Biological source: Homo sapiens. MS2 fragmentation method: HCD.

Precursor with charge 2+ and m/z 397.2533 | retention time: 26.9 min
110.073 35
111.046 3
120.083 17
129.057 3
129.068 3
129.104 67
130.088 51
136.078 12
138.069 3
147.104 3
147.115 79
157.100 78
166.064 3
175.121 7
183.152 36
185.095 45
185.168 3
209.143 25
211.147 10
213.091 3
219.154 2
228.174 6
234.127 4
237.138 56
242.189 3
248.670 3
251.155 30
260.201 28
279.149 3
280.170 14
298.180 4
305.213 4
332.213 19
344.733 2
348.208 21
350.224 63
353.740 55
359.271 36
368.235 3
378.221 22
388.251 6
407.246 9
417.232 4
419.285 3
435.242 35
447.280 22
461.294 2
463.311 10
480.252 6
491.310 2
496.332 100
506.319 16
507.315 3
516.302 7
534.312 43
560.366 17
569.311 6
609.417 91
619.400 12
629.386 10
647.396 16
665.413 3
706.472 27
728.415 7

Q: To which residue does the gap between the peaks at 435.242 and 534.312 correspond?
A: The gap is 99.070, which matches valine (V), residue mass 99.068.

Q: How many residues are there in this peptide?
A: It has 7 residues.

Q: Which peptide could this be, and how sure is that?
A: SPIHVLK, 99%

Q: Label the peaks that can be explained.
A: 496.33 y4, 609.42 y5, 147.12 y1, 157.10 a2, 129.10 y1-18, 350.22 int(IHV), 237.14 int(HV), 353.74 y6^2, 130.09 y1-17, 185.10 b2, 534.31 b5, 183.15 int(PI-28), 359.27 y3, 110.07 H immonium, 435.24 b4, 251.16 int(IH), 260.20 y2, 706.47 y6, 209.14 int(HV-28), 447.28 int(PIHV), 348.21 int(PIH), 560.37 int(PIHVL), 647.40 b6, 506.32 a5, 280.17 b3-18, 619.40 a6, 629.39 b6-18, 463.31 int(IHVL), 211.15 int(PI), 407.25 a4, 516.30 b5-18, 388.25 precursor-18^2, 298.18 b3, 305.21 y5^2, 417.23 b4-18, 248.67 y4^2, 242.19 y2-18

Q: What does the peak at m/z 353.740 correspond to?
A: At m/z 353.740: y6^2, corresponding to the last 6 residues (PIHVLK), charge 2+.

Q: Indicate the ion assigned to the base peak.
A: Identity of m/z 496.332: y4 - the last 4 residues (HVLK), charge 1+.